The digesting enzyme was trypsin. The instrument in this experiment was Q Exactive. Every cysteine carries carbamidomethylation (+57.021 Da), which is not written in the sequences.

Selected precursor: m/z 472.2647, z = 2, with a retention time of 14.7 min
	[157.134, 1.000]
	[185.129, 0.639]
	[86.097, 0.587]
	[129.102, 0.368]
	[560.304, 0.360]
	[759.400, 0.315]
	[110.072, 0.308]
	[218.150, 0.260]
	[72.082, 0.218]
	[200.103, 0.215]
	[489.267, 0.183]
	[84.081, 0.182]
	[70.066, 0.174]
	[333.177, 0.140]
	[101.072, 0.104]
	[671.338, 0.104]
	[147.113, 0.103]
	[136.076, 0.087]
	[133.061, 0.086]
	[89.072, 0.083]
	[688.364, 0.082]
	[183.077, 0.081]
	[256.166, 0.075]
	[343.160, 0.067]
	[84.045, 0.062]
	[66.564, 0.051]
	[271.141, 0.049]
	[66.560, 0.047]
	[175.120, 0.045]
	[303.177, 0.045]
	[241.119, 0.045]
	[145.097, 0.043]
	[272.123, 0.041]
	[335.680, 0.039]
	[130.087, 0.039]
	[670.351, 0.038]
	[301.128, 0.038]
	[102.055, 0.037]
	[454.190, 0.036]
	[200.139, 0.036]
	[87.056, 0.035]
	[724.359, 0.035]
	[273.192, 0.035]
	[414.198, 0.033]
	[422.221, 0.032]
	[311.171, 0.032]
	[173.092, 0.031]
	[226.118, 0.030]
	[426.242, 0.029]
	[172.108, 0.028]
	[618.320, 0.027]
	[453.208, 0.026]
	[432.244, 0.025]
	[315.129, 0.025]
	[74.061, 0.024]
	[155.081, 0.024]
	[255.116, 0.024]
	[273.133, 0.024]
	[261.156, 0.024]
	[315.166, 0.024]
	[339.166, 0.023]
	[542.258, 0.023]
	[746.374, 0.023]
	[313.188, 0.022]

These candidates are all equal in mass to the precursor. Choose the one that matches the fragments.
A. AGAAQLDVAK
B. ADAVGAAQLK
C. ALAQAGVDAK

C - ALAQAGVDAK. b and y ion matches: 5 for A, 2 for B and 10 for C.

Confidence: almost certain
What each peak is: 72.08 is immonium V, 84.05 is immonium Q-NH3, 84.08 is immonium K-NH3, 86.10 is immonium L/I, 101.07 is immonium Q, 129.10 is y1-H2O, 130.09 is y1-NH3, 147.11 is y1, 157.13 is a2, 172.11 is internal AQ-CO, 185.13 is b2, 200.10 is internal AQ, 200.14 is y2-H2O, 218.15 is y2, 256.17 is b3, 271.14 is internal AQA, 272.12 is internal GVD, 313.19 is internal LAQ, 315.17 is y3-H2O, 333.18 is y3, 335.68 is y7-H2O^2, 343.16 is internal AGVD, 432.24 is y4, 489.27 is y5, 560.30 is y6, 670.35 is y7-H2O, 671.34 is y7-NH3, 688.36 is y7, 759.40 is y8